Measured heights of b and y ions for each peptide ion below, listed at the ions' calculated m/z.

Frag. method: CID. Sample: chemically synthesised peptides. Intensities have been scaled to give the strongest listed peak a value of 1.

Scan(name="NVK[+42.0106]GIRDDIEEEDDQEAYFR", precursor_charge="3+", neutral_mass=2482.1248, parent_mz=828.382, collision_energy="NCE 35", ms2=[
    (243.129,0.02,"y3 2+"),
    (277.668,0.04,"b5 2+"),
    (322.187,0.35,"y2"),
    (343.169,0.31,"y5 2+"),
    (355.719,0.05,"b6 2+"),
    (384.224,0.10,"b3"),
    (407.198,0.02,"y6 2+"),
    (413.233,0.02,"b7 2+"),
    (441.246,0.05,"b4"),
    (464.712,0.03,"y7 2+"),
    (470.746,0.08,"b8 2+"),
    (485.251,0.58,"y3"),
    (522.225,0.04,"y8 2+"),
    (527.288,0.12,"b9 2+"),
    (554.330,0.11,"b5"),
    (556.288,0.38,"y4"),
    (586.746,0.10,"y9 2+"),
    (591.809,0.14,"b10 2+"),
    (651.268,0.12,"y10 2+"),
    (656.331,0.33,"b11 2+"),
    (685.330,0.42,"y5"),
    (710.431,0.08,"b6"),
    (715.789,0.19,"y11 2+"),
    (720.852,0.39,"b12 2+"),
    (772.331,0.10,"y12 2+"),
    (778.365,0.25,"b13 2+"),
    (813.389,0.20,"y6"),
    (835.879,0.03,"b14 2+"),
    (887.358,0.06,"y14 2+"),
    (899.908,0.21,"b15 2+"),
    (928.416,0.30,"y7"),
    (940.485,0.09,"b8"),
    (964.429,0.56,"b16 2+"),
    (965.409,0.24,"y15 2+"),
    (999.948,0.96,"b17 2+"),
    (1021.951,0.06,"y16 2+"),
    (1043.443,0.39,"y8"),
    (1050.461,0.37,"y17 2+"),
    (1053.569,0.24,"b9"),
    (1081.480,1.00,"b18 2+"),
    (1135.514,0.47,"y18 2+"),
    (1155.014,0.26,"b19 2+"),
    (1172.485,0.21,"y9"),
    (1182.611,0.18,"b10"),
    (1185.048,0.08,"y19 2+"),
    (1301.528,0.11,"y10"),
    (1311.654,0.06,"b11"),
    (1430.571,0.08,"y11"),
    (1440.697,0.03,"b12"),
    (1670.750,0.03,"b14")
])

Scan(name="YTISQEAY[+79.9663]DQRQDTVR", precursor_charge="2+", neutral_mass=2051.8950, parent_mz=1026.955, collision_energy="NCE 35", ms2=[
    (375.235,0.23,"y3"),
    (490.262,0.03,"y4"),
    (593.293,0.02,"b5"),
    (618.321,0.08,"y5"),
    (630.772,0.02,"y9 2+"),
    (666.291,0.02,"y10 2+"),
    (722.336,0.04,"b6"),
    (730.812,0.02,"y11 2+"),
    (774.422,0.08,"y6"),
    (793.373,0.02,"b7"),
    (838.357,0.23,"y13 2+"),
    (839.841,0.01,"b13 2+"),
    (894.899,0.15,"y14 2+"),
    (902.480,0.60,"y7"),
    (945.423,0.05,"y15 2+"),
    (1017.507,1.00,"y8"),
    (1036.402,0.02,"b8"),
    (1151.429,0.27,"b9"),
    (1260.537,0.09,"y9"),
    (1331.574,0.13,"y10"),
    (1435.589,0.06,"b11"),
    (1460.617,0.03,"y11"),
    (1563.648,0.05,"b12"),
    (1675.707,0.02,"y13"),
    (1678.674,0.30,"b13"),
    (1779.722,0.02,"b14"),
    (1878.791,0.05,"b15")
])

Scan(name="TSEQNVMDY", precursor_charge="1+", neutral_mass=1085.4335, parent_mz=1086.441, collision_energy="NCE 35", ms2=[
    (428.149,0.05,"y3"),
    (446.188,0.06,"b4"),
    (527.217,0.01,"y4"),
    (560.231,0.11,"b5"),
    (641.260,0.40,"y5"),
    (659.299,0.95,"b6"),
    (769.319,0.11,"y6"),
    (790.340,0.55,"b7"),
    (898.361,0.08,"y7"),
    (905.367,1.00,"b8")
])

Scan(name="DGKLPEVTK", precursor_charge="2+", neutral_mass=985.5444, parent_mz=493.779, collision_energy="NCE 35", ms2=[
    (147.113,0.02,"y1"),
    (248.160,0.05,"y2"),
    (301.151,0.12,"b3"),
    (347.229,0.09,"y3"),
    (407.755,0.23,"y7 2+"),
    (414.235,0.40,"b4"),
    (420.727,0.01,"b8 2+"),
    (436.266,0.98,"y8 2+"),
    (476.271,0.05,"y4"),
    (573.324,1.00,"y5"),
    (640.330,0.06,"b6"),
    (686.408,0.67,"y6"),
    (739.398,0.07,"b7"),
    (840.446,0.06,"b8")
])

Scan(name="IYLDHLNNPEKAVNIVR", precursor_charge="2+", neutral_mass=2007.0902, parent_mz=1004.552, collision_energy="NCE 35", ms2=[
    (387.271,0.01,"y3"),
    (501.314,0.08,"y4"),
    (513.309,0.05,"y9 2+"),
    (540.777,0.02,"b9 2+"),
    (570.330,0.05,"y10 2+"),
    (600.383,0.07,"y5"),
    (627.352,0.04,"y11 2+"),
    (642.325,0.16,"b5"),
    (669.346,0.07,"b11 2+"),
    (671.420,0.25,"y6"),
    (683.894,0.04,"y12 2+"),
    (704.865,0.03,"b12 2+"),
    (752.423,1.00,"y13 2+"),
    (754.399,0.05,"b13 2+"),
    (755.409,0.19,"b6"),
    (799.515,0.26,"y7"),
    (809.937,0.18,"y14 2+"),
    (866.479,0.14,"y15 2+"),
    (867.962,0.04,"b15 2+"),
    (869.452,0.13,"b7"),
    (917.497,0.01,"b16 2+"),
    (928.557,0.09,"y8"),
    (948.010,0.03,"y16 2+"),
    (983.495,0.27,"b8"),
    (1025.610,0.44,"y9"),
    (1139.653,0.27,"y10"),
    (1209.590,0.09,"b10"),
    (1253.696,0.42,"y11"),
    (1337.685,0.06,"b11"),
    (1366.780,0.19,"y12"),
    (1503.839,0.03,"y13"),
    (1507.790,0.05,"b13"),
    (1618.866,0.02,"y14"),
    (1731.950,0.02,"y15"),
    (1734.917,0.03,"b15"),
    (1833.986,0.06,"b16")
])

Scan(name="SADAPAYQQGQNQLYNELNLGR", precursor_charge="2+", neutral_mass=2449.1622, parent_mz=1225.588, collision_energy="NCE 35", ms2=[
    (442.193,0.05,"b5"),
    (459.267,0.26,"y4"),
    (513.230,0.05,"b6"),
    (572.352,0.29,"y5"),
    (676.294,0.08,"b7"),
    (701.394,0.24,"y6"),
    (804.352,0.11,"b8"),
    (815.437,0.87,"y7"),
    (887.945,0.05,"y15 2+"),
    (932.411,0.18,"b9"),
    (969.477,0.21,"y16 2+"),
    (978.500,0.92,"y8"),
    (989.432,0.08,"b10"),
    (1089.040,1.00,"y19 2+"),
    (1091.584,0.55,"y9"),
    (1117.491,0.16,"b11"),
    (1146.554,0.13,"y20 2+"),
    (1182.072,0.11,"y21 2+"),
    (1333.686,0.45,"y11"),
    (1359.592,0.18,"b13"),
    (1461.745,0.13,"y12"),
    (1472.676,0.24,"b14"),
    (1518.766,0.76,"y13"),
    (1635.740,0.18,"b15"),
    (1646.824,0.39,"y14"),
    (1749.783,0.05,"b16"),
    (1774.883,0.29,"y15"),
    (1878.825,0.08,"b17"),
    (1937.946,0.13,"y16"),
    (1991.909,0.11,"b18")
])

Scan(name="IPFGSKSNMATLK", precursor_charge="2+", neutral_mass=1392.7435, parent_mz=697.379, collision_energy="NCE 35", ms2=[
    (211.144,0.01,"b2"),
    (260.197,0.03,"y2"),
    (358.213,0.02,"b3"),
    (361.245,0.03,"y3"),
    (415.234,0.02,"b4"),
    (432.282,0.02,"y4"),
    (481.742,0.01,"b9 2+"),
    (490.266,0.02,"y9 2+"),
    (502.266,0.04,"b5"),
    (517.260,0.03,"b10 2+"),
    (518.776,0.05,"y10 2+"),
    (563.322,0.01,"y5"),
    (567.784,0.05,"b11 2+"),
    (592.311,0.22,"y11 2+"),
    (624.326,0.04,"b12 2+"),
    (630.361,0.05,"b6"),
    (640.837,1.00,"y12 2+"),
    (677.365,0.03,"y6"),
    (764.397,0.12,"y7"),
    (892.492,0.05,"y8"),
    (962.476,0.03,"b9"),
    (979.524,0.04,"y9"),
    (1033.514,0.05,"b10"),
    (1036.546,0.13,"y10"),
    (1134.561,0.05,"b11"),
    (1183.614,0.14,"y11"),
    (1247.645,0.08,"b12"),
    (1280.667,0.01,"y12")
])